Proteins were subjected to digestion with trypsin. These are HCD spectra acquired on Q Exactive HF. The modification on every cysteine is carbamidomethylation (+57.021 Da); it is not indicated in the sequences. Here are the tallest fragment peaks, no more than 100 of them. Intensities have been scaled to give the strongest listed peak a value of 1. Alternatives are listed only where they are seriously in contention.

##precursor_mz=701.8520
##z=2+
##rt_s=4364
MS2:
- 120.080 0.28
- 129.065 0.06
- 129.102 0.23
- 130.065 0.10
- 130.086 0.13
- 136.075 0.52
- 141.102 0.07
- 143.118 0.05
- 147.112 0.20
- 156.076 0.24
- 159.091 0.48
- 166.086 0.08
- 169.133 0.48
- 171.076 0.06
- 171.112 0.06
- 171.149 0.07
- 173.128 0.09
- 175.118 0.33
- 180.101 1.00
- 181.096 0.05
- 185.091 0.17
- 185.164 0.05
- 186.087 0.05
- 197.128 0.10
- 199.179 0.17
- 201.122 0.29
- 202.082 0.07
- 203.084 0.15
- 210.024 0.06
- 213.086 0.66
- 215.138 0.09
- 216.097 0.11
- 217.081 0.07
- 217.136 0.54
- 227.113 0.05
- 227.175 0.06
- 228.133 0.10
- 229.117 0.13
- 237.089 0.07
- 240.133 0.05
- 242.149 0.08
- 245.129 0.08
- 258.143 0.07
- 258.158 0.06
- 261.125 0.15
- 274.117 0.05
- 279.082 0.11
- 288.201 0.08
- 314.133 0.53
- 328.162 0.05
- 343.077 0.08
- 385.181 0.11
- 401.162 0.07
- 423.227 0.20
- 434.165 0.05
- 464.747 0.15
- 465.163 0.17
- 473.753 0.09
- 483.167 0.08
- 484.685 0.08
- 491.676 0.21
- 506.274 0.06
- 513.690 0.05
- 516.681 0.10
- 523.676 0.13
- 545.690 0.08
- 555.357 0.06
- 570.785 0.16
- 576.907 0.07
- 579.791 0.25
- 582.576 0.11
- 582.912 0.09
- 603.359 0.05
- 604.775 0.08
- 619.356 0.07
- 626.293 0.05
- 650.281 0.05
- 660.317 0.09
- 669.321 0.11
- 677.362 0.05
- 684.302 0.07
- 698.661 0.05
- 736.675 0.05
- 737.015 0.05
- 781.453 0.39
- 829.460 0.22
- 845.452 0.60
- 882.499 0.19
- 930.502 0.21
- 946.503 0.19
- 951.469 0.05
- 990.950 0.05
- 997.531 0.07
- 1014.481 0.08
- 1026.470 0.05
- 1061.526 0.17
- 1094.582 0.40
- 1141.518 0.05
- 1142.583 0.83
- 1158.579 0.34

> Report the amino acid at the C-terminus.
Arginine, written R.

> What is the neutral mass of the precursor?
Multiplying (m/z − 1.00728) by 2 gives a neutral mass of 1401.689 Da.

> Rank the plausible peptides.
IMPDTPEIM(+15.99)LAR
Match confidence: firm, 98%

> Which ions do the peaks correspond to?
* 175.118 = y1 +R
* 506.274 = y4 +M(+15.99)LA
* 619.356 = y5 +I
* 845.452 = y7 +PE
* 423.227 = y7²⁺
* 946.503 = y8 +T
* 473.753 = y8²⁺
* 1061.526 = y9 +D
* 1158.579 = y10 +P
* 579.791 = y10²⁺
* 245.129 = b2 +IM
* 555.357 = y5-CH4SO
* 781.453 = y7-CH4SO
* 882.499 = y8-CH4SO
* 464.747 = y8-H2O²⁺
* 997.531 = y9-CH4SO
* 1094.582 = y10-CH4SO
* 570.785 = y10-H2O²⁺
* 217.136 = a2
* 314.133 = PDT internal

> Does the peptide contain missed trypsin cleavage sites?
Zero missed sites.

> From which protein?
Nebulin (Neb, A0A571BF58), residues 2974 to 2985.

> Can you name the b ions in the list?
b2.

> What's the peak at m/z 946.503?
Assignment for m/z 946.503: y8, i.e. the last 8 residues (TPEIMLAR), charge 1+.